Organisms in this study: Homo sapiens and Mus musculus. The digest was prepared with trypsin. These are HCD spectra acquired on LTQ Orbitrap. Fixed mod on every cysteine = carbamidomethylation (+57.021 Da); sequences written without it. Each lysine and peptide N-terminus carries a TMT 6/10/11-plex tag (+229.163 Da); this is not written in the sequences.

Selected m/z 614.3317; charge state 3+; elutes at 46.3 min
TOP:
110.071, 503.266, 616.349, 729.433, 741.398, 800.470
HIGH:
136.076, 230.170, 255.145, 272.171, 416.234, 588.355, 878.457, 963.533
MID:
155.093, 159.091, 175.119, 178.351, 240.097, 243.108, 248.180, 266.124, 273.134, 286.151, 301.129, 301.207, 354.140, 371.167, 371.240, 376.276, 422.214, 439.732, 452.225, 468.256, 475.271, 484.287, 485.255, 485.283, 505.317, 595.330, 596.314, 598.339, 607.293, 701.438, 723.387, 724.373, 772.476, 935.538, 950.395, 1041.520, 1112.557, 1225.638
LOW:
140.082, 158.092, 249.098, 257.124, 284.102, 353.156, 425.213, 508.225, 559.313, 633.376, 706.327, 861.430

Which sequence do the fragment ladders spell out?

With m/z 614.3317 and charge 3+, the precursor has a neutral mass of 1839.973 Da.

Reading the y ions from the C-terminus, with water plus a proton (19.018) as the start:
y1 175.119: +156.101 = R
y2 272.171: +97.052 = P
y3 371.240: +99.069 = V
y4 485.283: +114.043 = N
y6 741.398: +256.115 = a mass that would fit Q + Q
y7 878.457: +137.059 = H
y8 1041.520: +163.063 = Y
y9 1112.557: +71.037 = A
y10 1225.638: +113.081 = L/I
Interval from the last y ion to the full peptide (MH+): 615.34 = an unresolved gap

Take a proton (1.007) as the start and read the b series from the N-terminus:
b1 301.207: +300.200 = A with the terminal +229.16
b2 416.234: +115.027 = D
b3 503.266: +87.032 = S
b4 616.349: +113.083 = L/I
b5 729.433: +113.084 = L/I
b6 800.470: +71.037 = A
b7 963.533: +163.063 = Y

Result: ADSLLAYH(256.115 Da)NVPR, incomplete where a mass is shown. Any L could be I.

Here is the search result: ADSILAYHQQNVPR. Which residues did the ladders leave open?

QQ weighs 256.117, for the gap of 256.115.
Peptide mass: 1839.979 Da (calculated).

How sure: 0.99
Annotated peaks: 175.12: y1; 272.17: y2; 371.24: y3; 485.28: y4; 741.40: y6; 878.46: y7; 439.73: y7^2; 1041.52: y8; 1112.56: y9; 1225.64: y10; 301.21: b1; 416.23: b2; 503.27: b3; 616.35: b4; 729.43: b5; 800.47: b6; 963.53: b7; 158.09: y1-NH3; 255.15: y2-NH3; 468.26: y4-NH3; 596.31: y5-NH3; 724.37: y6-NH3; 861.43: y7-NH3; 485.26: b3-H2O; 598.34: b4-H2O; 475.27: a3; 588.36: a4; 701.44: a5; 772.48: a6; 935.54: a7; 243.11: int. QN; 257.12: int. QQ; 266.12: int. HQ; 273.13: int. YH-CO; 301.13: int. YH; 371.17: int. QQN; 508.23: int. HQQN; 110.07: imm. H; 136.08: imm. Y; 230.17: cleaved tag